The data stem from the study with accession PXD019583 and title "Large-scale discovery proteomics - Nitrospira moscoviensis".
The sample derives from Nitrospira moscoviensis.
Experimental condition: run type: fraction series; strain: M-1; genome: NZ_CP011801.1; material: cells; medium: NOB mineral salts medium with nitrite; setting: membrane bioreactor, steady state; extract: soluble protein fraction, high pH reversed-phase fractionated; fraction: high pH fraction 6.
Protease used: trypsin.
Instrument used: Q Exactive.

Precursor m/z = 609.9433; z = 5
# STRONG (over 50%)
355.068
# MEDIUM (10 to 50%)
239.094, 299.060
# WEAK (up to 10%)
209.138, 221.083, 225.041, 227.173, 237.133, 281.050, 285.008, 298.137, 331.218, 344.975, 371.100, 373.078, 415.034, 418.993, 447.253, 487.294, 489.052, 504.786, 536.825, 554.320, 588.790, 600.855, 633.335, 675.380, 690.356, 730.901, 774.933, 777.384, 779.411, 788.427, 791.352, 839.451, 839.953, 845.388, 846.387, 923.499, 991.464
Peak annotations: y_2 +RR 331.218, y_9++ 504.786, y_10++ +V 554.320, y_12++ +EL 675.380, y_14++ +AQ 774.933, y_15++ +E 839.451, y_17++ +PA 923.499, b_2 +HV 237.133, b_9++ 487.294, b_10++ +V 536.825, b_11++ +Q 600.855, y_13-NH3++ 730.901, a_2 209.138, y_15++ M+1 839.953
Best hit: HVLVEKPVAVQPAEAQELVALAVAHDRR
P(correct): 90%
Molecular formula: C135H225N41O39
Theoretical neutral mass: 3044.6883 Da
Precursor mass error: -2.7 ppm
Matched intensity: 11%
Bonds covered: 10 of 27
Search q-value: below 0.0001
Organism: Nitrospira moscoviensis
Observed mass: 3044.680 Da
Order not shown by the fragments: H1-V2, L3-A9, P12-A13, A15-Q16, E17-L18, A20-D26